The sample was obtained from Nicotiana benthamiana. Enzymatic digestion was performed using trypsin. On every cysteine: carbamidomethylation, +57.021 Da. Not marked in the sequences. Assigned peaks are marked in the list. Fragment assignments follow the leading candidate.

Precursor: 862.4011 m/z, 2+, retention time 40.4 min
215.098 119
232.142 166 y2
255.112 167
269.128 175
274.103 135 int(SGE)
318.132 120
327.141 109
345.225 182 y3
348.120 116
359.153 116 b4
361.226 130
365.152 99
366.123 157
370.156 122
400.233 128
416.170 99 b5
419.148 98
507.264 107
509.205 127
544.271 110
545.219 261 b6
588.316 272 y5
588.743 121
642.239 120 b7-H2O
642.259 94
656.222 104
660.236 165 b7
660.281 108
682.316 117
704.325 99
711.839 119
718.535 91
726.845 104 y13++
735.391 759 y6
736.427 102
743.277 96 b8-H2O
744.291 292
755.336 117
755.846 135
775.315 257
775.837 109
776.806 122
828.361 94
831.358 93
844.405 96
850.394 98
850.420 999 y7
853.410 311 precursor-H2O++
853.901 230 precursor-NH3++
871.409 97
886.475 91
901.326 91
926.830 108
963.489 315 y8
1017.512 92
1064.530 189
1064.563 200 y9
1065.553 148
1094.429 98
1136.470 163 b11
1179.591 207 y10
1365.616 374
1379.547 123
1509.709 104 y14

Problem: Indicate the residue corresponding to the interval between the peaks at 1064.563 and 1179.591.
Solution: That is a gap of 115.028, so it matches aspartate (D) (residue mass 115.027).

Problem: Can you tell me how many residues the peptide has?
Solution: Peptide length = 16 residues.

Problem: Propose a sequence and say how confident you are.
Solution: DVGSGEDTIDFGWIGR (confident)

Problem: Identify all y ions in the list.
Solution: y2, y3, y5, y6, y7, y8, y9, y10, y13 and y14.